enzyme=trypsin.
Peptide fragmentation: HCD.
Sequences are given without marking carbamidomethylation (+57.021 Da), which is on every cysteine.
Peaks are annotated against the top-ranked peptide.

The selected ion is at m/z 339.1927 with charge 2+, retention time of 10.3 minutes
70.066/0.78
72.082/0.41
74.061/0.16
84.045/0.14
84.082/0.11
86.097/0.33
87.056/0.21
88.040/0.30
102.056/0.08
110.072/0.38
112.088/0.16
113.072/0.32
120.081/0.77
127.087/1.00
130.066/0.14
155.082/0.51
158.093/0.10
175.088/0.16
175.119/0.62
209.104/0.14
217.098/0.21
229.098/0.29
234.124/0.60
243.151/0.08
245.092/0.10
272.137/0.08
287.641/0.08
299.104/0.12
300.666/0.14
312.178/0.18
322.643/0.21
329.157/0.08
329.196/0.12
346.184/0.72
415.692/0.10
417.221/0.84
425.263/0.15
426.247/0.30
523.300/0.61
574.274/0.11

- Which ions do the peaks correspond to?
  175.119 (y1+ +R), 329.196 (y3+ +PG), 426.247 (y4+ +P), 523.300 (y5+ +P), 155.082 (b2+ +GP), 158.093 (y1-NH3+), 234.124 (b3-H2O+), 127.087 (a2+), 70.066 (immonium P), 112.088 (immonium R-NH3)

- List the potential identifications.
  #1 GPPPPGR (fairly high)

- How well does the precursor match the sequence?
  Referenced to the computed m/z of 339.1901, the error is +7.6 ppm.